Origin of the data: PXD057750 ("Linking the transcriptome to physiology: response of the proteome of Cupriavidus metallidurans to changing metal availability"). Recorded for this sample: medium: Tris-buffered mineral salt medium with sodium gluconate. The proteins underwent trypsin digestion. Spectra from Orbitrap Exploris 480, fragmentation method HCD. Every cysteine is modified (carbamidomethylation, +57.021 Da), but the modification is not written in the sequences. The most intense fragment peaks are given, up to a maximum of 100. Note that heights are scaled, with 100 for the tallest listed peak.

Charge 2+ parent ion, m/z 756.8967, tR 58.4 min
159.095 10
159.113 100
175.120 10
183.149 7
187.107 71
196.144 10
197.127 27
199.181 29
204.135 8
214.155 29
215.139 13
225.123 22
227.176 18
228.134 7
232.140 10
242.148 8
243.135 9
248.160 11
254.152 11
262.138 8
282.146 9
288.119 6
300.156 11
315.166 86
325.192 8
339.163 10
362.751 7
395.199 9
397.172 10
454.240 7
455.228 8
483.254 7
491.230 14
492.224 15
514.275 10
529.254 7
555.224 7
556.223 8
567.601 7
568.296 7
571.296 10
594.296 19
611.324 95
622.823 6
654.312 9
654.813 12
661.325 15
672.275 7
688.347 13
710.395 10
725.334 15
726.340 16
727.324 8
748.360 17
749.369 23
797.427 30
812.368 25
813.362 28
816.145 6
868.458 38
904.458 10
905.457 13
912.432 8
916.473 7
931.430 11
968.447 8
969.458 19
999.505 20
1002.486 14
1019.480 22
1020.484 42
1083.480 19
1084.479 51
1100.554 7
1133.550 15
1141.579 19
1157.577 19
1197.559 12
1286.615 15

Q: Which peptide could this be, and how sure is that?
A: LIEGTMASVPPQGGR (0.99)

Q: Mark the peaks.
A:
y1 +R	175.120
y2 +G	232.140
y5 +PQG	514.275
y6 +P	611.324
y7 +V	710.395
y8 +S	797.427
y9 +A	868.458
y11 +TM	1100.554
y12 +G	1157.577
y13 +E	1286.615
b2 +LI	227.176
y6-NH3	594.296
a2	199.181
int. IEG-H2O	282.146
int. EGT	288.119
int. IEG	300.156

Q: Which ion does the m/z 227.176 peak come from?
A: You are looking at b2 at m/z 227.176, which corresponds to the first 2 residues (LI), charge 1+.

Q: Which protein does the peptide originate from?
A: ATP-dependent Clp protease ATP-binding subunit ClpX (clpX, Q1LM63), residues 217 to 231.